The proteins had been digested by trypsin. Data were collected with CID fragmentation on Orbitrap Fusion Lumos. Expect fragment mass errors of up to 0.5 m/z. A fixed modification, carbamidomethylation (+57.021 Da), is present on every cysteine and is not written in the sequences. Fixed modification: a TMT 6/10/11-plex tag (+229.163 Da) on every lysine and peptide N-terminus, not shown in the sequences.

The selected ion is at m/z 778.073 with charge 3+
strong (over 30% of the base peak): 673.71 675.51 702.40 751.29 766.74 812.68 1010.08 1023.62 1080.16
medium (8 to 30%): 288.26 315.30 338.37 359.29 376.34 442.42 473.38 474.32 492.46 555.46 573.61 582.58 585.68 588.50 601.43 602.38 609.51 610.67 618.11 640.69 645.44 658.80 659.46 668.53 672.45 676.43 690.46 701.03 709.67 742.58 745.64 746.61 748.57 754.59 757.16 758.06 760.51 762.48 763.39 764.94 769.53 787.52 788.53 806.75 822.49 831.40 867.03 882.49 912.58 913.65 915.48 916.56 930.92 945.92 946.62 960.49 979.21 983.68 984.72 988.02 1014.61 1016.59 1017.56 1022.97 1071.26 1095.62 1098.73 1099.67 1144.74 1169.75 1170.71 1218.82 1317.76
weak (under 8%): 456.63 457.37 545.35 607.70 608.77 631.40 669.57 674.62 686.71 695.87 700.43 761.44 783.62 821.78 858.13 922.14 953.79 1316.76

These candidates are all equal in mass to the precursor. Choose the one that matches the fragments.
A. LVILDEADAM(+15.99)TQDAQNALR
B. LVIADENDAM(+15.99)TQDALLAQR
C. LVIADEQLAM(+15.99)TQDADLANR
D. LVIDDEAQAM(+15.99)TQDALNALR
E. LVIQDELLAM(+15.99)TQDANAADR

A, i.e. LVILDEADAM(+15.99)TQDAQNALR.

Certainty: secure, 99%
Annotation: 288.26 is y(2) +LR, 359.29 is y(3) +A, 473.38 is y(4) +N, 601.43 is y(5) +Q, 672.45 is y(6) +A, 787.52 is y(7) +D, 915.48 is y(8) +Q, 1016.59 is y(9) +T, 582.58 is y(10)^2+ +M(+15.99), 618.11 is y(11)^2+ +A, 675.51 is y(12)^2+ +D, 945.92 is y(17)^2+, 442.42 is b(2) +LV, 555.46 is b(3) +I, 668.53 is b(4) +L, 783.62 is b(5) +D, 912.58 is b(6) +E, 983.68 is b(7) +A, 1098.73 is b(8) +D, 1169.75 is b(9) +A, 585.68 is b(9)^2+, 1316.76 is b(10) +M(+15.99), 709.67 is b(11)^2+ +T, 700.43 is b(11)-H2O^2+, 315.30 is a(1), 474.32 is y(4) iso1, 669.57 is b(4) iso1, 788.53 is y(7) iso1, 916.56 is y(8) iso1, 1017.56 is y(9) iso1, 1099.67 is b(8) iso1